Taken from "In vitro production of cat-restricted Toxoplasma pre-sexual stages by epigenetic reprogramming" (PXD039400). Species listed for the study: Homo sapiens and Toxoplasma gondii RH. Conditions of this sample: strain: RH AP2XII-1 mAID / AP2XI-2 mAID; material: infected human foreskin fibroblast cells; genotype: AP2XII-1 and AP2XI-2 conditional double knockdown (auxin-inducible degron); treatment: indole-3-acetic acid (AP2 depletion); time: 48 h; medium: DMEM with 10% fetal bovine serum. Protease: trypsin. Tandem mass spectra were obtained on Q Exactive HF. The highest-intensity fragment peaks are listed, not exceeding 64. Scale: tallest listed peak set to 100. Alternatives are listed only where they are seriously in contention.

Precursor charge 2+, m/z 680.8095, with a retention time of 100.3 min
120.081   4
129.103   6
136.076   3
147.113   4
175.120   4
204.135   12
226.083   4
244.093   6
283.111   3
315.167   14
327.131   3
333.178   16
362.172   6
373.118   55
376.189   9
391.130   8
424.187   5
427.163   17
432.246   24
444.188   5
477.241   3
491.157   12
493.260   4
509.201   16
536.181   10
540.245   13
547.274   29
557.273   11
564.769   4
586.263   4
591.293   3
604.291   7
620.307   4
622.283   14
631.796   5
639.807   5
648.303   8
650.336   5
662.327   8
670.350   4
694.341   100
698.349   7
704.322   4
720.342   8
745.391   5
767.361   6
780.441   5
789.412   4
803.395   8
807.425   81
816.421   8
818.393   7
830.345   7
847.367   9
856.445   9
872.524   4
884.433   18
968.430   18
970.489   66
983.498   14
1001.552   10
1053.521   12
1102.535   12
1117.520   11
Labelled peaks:
- F immonium, 120.081
- y1-H2O, 129.103
- Y immonium, 136.076
- y1, 147.113
- y2, 204.135
- b2-H2O, 226.083
- b2, 244.093
- y3-H2O, 315.167
- b3-CH4SO, 327.131
- y3, 333.178
- internal FDV, 362.172
- b3-H2O, 373.118
- internal LFD, 376.189
- b3, 391.130
- y4, 432.246
- b4-H2O, 536.181
- y5, 547.274
- y6, 694.341
- y7-H2O, 789.412
- y7, 807.425
- y8, 970.489
- y9-CH4SO, 1053.521
- y9, 1117.520
Putative peptide: ENM[Oxidation]YLFDVEGK, firm
Modified residues: oxidation on M3; Calculated monoisotopic mass: 1359.6017 Da; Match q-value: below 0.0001; From protein: threonine--tRNA ligase (BN1205_007520, B9Q2S1); Order not fixed by the main ion series: E1-N2